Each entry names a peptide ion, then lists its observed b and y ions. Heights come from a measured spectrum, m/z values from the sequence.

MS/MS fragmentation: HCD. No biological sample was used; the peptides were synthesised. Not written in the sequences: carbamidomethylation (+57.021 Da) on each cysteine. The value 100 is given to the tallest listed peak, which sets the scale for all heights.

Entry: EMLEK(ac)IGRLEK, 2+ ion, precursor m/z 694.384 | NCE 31
147.113(36) [y1] / 261.090(67) [b2]
276.155(13) [y2] / 374.174(29) [b3]
389.239(11) [y3] / 443.279(21) [y7++]
500.268(5) [b8++] / 503.217(7) [b4]
507.801(22) [y8++] / 545.341(8) [y4]
564.343(76) [y9++] / 602.362(100) [y5]
621.332(4) [b10++] / 629.863(32) [y10++]
673.323(14) [b5] / 715.446(97) [y6]
885.552(85) [y7] / 999.529(22) [b8]
1014.594(93) [y8] / 1112.613(15) [b9]
1127.678(59) [y9] / 1241.656(36) [b10]

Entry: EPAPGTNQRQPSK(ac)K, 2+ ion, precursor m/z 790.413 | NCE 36
147.113(12) [y1] / 227.103(9) [b2]
298.140(2) [b3] / 317.218(25) [y2]
404.250(10) [y3] / 501.303(31) [y4]
514.286(2) [y8++] / 564.810(7) [y9++]
593.320(8) [y10++] / 641.847(100) [y11++]
677.365(10) [y12++] / 725.892(7) [y13++]
785.463(13) [y6] / 913.521(10) [y7]
1027.564(15) [y8] / 1079.523(3) [b10]
1128.612(8) [y9] / 1185.633(24) [y10]
1263.608(8) [b12] / 1282.686(57) [y11]
1353.723(17) [y12] / 1433.713(2) [b13]

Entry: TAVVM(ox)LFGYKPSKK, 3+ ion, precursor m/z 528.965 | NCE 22
147.113(3) [y1] / 173.092(46) [b2]
272.160(13) [b3] / 371.229(2) [b4]
404.240(2) [y7++] / 459.293(2) [y4]
477.774(2) [y8++] / 534.316(3) [y9++]
607.834(18) [y10++] / 657.368(56) [y11++]
706.902(100) [y12++] / 742.421(9) [y13++]
807.472(1) [y7]